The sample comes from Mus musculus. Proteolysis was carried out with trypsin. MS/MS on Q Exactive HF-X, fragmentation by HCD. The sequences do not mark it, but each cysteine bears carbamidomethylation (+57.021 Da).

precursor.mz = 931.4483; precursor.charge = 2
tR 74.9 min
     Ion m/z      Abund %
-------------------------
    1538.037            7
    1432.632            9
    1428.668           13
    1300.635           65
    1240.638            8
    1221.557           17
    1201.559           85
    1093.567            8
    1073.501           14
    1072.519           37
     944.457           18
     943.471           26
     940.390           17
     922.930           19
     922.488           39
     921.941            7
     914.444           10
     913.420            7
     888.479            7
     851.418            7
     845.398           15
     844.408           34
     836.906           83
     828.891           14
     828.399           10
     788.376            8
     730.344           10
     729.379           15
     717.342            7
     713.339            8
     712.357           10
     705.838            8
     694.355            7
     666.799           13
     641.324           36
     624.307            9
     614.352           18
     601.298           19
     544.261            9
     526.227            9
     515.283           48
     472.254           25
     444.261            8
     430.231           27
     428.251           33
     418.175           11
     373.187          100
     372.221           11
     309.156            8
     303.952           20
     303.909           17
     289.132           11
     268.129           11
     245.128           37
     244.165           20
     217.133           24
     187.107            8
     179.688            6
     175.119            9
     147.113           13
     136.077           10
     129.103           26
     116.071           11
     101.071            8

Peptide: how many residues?
17 residues in total.

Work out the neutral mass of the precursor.
1860.882 Da = 2 × (m/z − 1.00728).

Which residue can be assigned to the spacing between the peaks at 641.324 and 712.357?
Gap 71.033: alanine (A), residue mass 71.037.

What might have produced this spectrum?
* CKEGFFGNPLAPNPADK | very high

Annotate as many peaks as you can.
y1 = 147.113 | y4 = 430.231 | y6 = 641.324 | y7 = 712.357 | y9 = 922.488 | y11 = 1093.567 | y12 = 1240.638 | y13^2 = 694.355 | y16^2 = 851.418 | b2 = 289.132 | b3 = 418.175 | b8 = 940.390 | b11 = 1221.557 | y1-H2O = 129.103 | y6-NH3 = 624.307 | b12-H2O = 1300.635 | p-NH3^2 = 922.930 | internal-PNP = 309.156

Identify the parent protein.
Laminin subunit gamma-1 (Lamc1, P02468), residues 862 to 878.

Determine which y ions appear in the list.
y1, y4, y6, y7, y9, y11, y12, y13 and y16.

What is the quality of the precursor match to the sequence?
The calculated m/z is 931.4487, so the error is -0.4 ppm.